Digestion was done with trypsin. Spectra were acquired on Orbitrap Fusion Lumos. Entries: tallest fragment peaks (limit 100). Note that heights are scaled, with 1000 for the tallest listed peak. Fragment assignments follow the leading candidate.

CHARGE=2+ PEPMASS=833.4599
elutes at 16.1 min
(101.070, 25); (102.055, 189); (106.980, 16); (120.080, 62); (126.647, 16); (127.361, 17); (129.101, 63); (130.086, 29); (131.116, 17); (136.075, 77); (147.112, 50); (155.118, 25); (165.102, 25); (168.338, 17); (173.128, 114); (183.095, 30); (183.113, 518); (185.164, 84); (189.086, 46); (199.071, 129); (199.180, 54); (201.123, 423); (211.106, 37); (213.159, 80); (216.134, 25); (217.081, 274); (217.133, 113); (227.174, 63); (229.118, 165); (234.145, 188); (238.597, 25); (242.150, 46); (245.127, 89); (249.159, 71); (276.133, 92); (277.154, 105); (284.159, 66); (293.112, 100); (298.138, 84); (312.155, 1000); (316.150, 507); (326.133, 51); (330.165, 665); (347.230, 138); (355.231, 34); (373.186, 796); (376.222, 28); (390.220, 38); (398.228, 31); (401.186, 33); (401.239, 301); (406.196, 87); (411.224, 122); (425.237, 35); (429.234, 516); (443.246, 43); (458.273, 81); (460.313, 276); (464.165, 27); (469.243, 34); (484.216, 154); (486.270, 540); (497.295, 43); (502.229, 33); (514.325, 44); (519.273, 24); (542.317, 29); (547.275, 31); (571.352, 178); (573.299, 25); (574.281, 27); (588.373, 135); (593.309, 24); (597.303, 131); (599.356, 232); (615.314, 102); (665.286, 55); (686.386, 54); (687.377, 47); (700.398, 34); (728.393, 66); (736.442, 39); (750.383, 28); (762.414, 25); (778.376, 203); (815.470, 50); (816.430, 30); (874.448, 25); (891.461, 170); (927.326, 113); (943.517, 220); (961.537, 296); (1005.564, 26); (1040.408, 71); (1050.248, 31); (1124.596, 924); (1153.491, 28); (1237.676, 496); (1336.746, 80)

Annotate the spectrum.
y1 +K at 147.112; y2 +S at 234.145; y3 +L at 347.230; y4 +L at 460.313; y5 +Q at 588.373; y8 +EPF at 961.537; y9 +Y at 1124.596; y10 +I at 1237.676; y11 +V at 1336.746; b2 +LS at 201.123; b3 +E at 330.165; b4 +V at 429.234; b5 +I at 542.317; y1-H2O at 129.101; y1-NH3 at 130.086; y2-H2O at 216.134; y7-NH3 at 815.470; y8-H2O at 943.517; b2-H2O at 183.113; b3-H2O at 312.155; b4-H2O at 411.224; b6-H2O at 687.377; a2 at 173.128; a4 at 401.239; a5 at 514.325; internal VI-CO at 185.164; internal SE-CO at 189.086; internal SE-H2O at 199.071; internal LL-CO at 199.180; internal EV-H2O at 211.106; internal VI at 213.159; internal SE at 217.081; internal PF-CO at 217.133; internal LL at 227.174; internal EV at 229.118; internal QL at 242.150; internal PF at 245.127; internal IY-CO at 249.159; internal FQ at 276.133; internal IY at 277.154; internal YE at 293.112; internal SEV-H2O at 298.138; internal SEV at 316.150; internal QLL at 355.231; internal PFQ at 373.186; internal VIY at 376.222; internal IYE at 406.196; internal PFQL at 486.270; internal EPFQ at 502.229; internal PFQLL at 599.356; internal PFQLLS at 686.386; imm Q at 101.070; imm E at 102.055; imm F at 120.080; imm Y at 136.075

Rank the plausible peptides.
1. LSEVIYEPFQLLSK	99%